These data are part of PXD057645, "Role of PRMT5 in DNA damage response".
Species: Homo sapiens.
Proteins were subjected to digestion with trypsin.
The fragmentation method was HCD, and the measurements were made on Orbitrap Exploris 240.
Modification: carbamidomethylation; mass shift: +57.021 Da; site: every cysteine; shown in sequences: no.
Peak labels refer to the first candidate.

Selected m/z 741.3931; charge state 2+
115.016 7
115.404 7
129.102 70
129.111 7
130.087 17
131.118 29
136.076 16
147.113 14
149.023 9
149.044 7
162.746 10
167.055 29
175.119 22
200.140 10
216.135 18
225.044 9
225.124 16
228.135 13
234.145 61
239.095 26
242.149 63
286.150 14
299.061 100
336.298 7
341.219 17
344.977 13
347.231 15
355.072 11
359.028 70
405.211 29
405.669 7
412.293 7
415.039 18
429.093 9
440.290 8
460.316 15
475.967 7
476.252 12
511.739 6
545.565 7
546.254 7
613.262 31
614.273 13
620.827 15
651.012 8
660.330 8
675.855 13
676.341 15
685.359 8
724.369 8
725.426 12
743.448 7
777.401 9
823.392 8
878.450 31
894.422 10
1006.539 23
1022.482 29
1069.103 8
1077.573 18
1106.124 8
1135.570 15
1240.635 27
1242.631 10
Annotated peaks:
| m/z | ion |
|---|---|
| 129.102 | y1-H2O+ |
| 130.087 | y1-NH3+ |
| 136.076 | imm Y |
| 147.113 | y1+ |
| 200.140 | internal AK |
| 216.135 | y2-H2O+ |
| 225.124 | b2-NH3+ |
| 234.145 | y2+ |
| 242.149 | b2+ |
| 347.231 | y3+ |
| 405.211 | b3+ |
| 460.316 | y4+ |
| 476.252 | b4+ |
| 511.739 | b9++ |
| 620.827 | y11++ |
| 675.855 | y12-H2O++ |
| 676.341 | y12-NH3++ |
| 777.401 | y7+ |
| 878.450 | y8+ |
| 1006.539 | y9+ |
| 1022.482 | b9+ |
| 1077.573 | y10+ |
| 1135.570 | b10+ |
| 1240.635 | y11+ |
Candidate: IQYAKTDSDIISK - very strong
PTMs: none
Elemental formula: C65H108N16O23
Calculated mass: 1480.7773 Da
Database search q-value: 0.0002
Protein's organism: Homo sapiens
Observed mass: 1480.772 Da